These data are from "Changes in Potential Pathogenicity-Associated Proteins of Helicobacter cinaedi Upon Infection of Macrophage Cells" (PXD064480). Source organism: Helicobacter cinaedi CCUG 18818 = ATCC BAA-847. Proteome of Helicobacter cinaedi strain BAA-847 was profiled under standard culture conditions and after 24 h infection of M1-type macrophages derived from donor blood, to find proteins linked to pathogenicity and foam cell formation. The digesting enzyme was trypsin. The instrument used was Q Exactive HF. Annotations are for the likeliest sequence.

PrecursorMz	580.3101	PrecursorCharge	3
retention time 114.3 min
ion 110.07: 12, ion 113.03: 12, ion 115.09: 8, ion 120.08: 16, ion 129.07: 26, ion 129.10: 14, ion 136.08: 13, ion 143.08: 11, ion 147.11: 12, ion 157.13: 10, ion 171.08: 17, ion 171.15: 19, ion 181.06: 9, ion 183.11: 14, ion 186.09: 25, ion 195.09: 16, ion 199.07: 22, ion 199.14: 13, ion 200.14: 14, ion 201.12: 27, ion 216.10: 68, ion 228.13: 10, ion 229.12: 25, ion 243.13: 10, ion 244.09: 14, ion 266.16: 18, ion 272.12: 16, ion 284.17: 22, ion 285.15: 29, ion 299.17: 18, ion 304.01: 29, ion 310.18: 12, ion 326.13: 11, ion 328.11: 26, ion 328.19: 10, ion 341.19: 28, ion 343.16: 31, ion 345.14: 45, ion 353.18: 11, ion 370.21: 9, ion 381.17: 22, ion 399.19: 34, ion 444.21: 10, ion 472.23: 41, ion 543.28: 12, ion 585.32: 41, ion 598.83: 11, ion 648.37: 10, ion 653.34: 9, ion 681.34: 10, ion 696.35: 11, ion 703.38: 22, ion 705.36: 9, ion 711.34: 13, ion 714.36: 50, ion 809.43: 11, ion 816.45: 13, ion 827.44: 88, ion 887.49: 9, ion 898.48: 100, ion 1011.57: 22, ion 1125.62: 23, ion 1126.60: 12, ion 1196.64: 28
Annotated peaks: 147.11 is y1, 284.17 is y2, 341.19 is y3, 472.23 is y4, 585.32 is y5, 714.36 is y6, 827.44 is y7, 898.48 is y8, 1011.57 is y9, 1125.62 is y10, 1196.64 is y11, 598.83 is y11^2, 648.37 is y12^2, 216.10 is b2, 345.14 is b3, 444.21 is b4, 543.28 is b5, 129.10 is y1-18, 266.16 is y2-18, 696.35 is y6-18, 809.43 is y7-18, 199.07 is b2-17, 328.11 is b3-17, 711.34 is b7-17, 171.15 is internal VV-28, 186.09 is internal AN, 195.09 is internal GH, 199.14 is internal VV, 200.14 is internal NL-28, 201.12 is internal EV-28, 228.13 is internal NL, 229.12 is internal EV, 243.13 is internal LE, 244.09 is internal NE, 285.15 is internal VAN, 299.17 is internal ANL, 310.18 is internal EVV-18, 326.13 is internal MGH, 328.19 is internal EVV, 343.16 is internal NEV, 370.21 is internal ANLA, 110.07 is H immonium
Match: TNEVVANLALEIMGHK (99%)
Modified residues: none
Elemental formula: C75H127N21O24S
Share of listed intensity explained: 76%
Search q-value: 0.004
Protein: Aspartate ammonia-lyase (aspA, A0AAI8QH55)
Position in protein: 107-122
Precursor neutral mass: 1737.908 Da
Cleavage: one end was not made by the enzyme
Residues whose order the peaks leave open: T1-N2